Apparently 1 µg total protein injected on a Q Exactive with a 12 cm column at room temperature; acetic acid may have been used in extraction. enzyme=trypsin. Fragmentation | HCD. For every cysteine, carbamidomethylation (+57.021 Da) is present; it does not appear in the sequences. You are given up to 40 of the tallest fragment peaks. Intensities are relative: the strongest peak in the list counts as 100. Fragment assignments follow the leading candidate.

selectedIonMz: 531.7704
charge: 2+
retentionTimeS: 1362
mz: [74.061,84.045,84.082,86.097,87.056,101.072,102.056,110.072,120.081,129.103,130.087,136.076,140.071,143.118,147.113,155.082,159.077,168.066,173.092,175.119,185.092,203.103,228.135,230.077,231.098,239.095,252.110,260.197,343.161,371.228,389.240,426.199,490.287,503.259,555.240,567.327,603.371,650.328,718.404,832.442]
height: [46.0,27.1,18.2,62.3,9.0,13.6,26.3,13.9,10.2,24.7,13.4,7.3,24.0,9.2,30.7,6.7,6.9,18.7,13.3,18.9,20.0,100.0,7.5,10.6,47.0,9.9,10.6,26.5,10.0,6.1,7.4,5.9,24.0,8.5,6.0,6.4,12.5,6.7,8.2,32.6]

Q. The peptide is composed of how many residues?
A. It has 9 residues.

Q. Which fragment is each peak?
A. a1+ at 74.061, immonium E-H2O at 84.045, immonium K-NH3 at 84.082, immonium L/I at 86.097, immonium N at 87.056, immonium E at 102.056, y1-H2O+ at 129.103, y1-NH3+ at 130.087, y1+ at 147.113, a2+ at 203.103, ND internal at 230.077, b2+ at 231.098, y2+ at 260.197, NDI internal at 343.161, y3-H2O+ at 371.228, y3+ at 389.240, y4+ at 490.287, b5-H2O+ at 555.240, y5+ at 603.371, y6+ at 718.404, y7+ at 832.442

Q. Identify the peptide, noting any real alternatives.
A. TENDITELK (confident, 99%)

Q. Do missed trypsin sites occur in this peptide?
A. No missed sites.